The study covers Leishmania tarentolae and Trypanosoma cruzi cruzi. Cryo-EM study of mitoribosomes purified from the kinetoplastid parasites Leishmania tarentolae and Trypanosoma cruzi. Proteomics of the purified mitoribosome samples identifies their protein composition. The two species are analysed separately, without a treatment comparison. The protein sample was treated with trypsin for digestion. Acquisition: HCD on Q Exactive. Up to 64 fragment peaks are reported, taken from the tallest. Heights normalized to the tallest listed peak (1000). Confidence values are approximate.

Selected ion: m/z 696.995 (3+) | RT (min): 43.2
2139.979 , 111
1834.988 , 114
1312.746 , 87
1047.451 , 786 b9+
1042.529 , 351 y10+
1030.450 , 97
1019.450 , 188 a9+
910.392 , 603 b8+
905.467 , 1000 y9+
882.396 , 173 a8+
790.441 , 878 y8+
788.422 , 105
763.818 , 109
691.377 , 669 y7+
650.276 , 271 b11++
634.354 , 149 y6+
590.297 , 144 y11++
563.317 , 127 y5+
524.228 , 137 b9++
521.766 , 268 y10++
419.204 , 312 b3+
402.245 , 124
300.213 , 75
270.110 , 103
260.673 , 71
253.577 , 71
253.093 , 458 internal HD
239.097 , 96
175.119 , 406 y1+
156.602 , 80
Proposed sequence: RFDSSTSEHHDVGATTSVR (0.99)
Formula: C85H133N29O33
Monoisotopic mass: 2087.9621 Da
Intensity explained: 85%
Backbone bonds with an ion: 9 of 18
Protein: tRNA pseudouridine synthase A-like protein (LtaPh_1909300, A0A640KFM5)
Residues the ladder does not order: R1-D3, S4-E8, T15-V18